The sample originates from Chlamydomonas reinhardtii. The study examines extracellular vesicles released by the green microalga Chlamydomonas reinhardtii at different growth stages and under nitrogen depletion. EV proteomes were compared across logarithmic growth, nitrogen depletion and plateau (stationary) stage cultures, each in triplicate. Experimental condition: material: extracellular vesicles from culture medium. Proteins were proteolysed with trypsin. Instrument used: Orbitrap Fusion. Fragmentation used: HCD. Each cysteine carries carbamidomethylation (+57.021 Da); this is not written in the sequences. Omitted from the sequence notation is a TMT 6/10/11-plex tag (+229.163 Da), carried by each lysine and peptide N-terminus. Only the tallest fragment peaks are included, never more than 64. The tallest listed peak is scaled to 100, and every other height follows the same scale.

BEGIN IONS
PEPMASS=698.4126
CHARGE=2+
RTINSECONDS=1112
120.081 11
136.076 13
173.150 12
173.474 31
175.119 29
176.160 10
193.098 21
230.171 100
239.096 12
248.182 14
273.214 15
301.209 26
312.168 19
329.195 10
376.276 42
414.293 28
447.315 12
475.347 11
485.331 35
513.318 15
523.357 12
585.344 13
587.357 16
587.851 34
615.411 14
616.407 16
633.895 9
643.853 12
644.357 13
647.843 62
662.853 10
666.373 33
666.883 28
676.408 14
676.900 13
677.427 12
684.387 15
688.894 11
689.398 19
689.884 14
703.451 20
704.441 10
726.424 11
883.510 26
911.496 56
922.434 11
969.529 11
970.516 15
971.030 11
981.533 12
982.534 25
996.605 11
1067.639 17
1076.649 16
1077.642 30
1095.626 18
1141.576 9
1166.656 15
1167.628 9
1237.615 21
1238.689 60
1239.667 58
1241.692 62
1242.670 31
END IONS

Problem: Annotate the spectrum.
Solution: {"y1 +R": 175.119, "y3 +PG": 329.195, "y5 +LA": 513.318, "y9": 911.496, "y10 +A": 982.534, "y11 +L": 1095.626, "b1 +A": 301.209, "b2 +L": 414.293, "b3 +A": 485.331, "b7": 883.510, "b8 +L": 996.605, "b9 +A": 1067.639, "y3-NH3": 312.168, "a1": 273.214, "p-H2O 2+": 689.398, "tag ion": 230.171}

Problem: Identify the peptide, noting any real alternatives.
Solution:
- ALAPTAELAPGR: high, 99%

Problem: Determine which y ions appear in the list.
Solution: y1, y3, y5, y9, y10 and y11.

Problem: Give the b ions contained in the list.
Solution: b1, b2, b3, b7, b8 and b9.

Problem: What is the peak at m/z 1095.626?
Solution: The identity of the m/z 1095.626 peak is y11: the last 11 residues (LAPTAELAPGR), charge 1+.